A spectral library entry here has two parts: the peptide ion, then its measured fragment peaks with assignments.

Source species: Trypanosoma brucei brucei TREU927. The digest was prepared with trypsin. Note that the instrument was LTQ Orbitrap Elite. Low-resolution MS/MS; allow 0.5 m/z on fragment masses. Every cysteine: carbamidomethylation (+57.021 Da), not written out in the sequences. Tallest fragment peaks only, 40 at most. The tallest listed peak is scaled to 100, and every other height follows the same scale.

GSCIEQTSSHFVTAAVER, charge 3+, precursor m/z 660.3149
1. 287.13 (8) [b3-H2O or y2-NH3]
2. 403.24 (10) [y3]
3. 467.49 (17)
4. 474.24 (16) [y4]
5. 515.48 (14) [y9^2]
6. 524.24 (9)
7. 544.39 (10) [b10^2]
8. 545.35 (14) [y5]
9. 559.06 (13) [y10^2 or y15^3]
10. 595.93 (9)
11. 602.47 (24) [y11^2]
12. 603.89 (18)
13. 606.51 (20)
14. 612.43 (71) [y16^3]
15. 613.18 (8)
16. 637.81 (16)
17. 641.37 (8)
18. 642.87 (12)
19. 644.43 (13)
20. 645.74 (12)
21. 646.40 (62) [y6]
22. 647.44 (15) [y6 isotope]
23. 648.47 (26)
24. 649.19 (15)
25. 650.04 (8)
26. 708.18 (15)
27. 708.97 (14)
28. 717.08 (31) [y13^2]
29. 718.01 (12)
30. 745.45 (8) [y7]
31. 759.43 (7) [b7-NH3]
32. 772.81 (21)
33. 781.60 (100) [y14^2]
34. 782.40 (12)
35. 789.15 (11) [b15^2]
36. 838.16 (65) [y15^2]
37. 839.17 (9)
38. 918.14 (21) [y16^2]
39. 933.60 (16)
40. 934.60 (11)
Estimated confidence: 99%